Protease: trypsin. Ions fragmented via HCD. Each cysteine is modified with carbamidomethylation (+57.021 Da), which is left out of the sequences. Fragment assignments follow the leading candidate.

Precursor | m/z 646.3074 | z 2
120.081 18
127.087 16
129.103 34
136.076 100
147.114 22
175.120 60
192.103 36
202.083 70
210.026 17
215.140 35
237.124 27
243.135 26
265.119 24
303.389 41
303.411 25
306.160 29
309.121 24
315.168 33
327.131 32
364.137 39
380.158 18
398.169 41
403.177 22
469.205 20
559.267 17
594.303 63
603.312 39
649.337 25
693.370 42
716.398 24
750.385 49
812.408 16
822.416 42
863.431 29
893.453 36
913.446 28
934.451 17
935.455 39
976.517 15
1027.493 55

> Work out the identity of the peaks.
y1 175.120 | y5 649.337 | y6 750.385 | y7 913.446 | y8 1027.493 | b2 265.119 | a2 237.124 | Imm-Y 136.076

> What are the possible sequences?
1. YTNYTMETLR [high]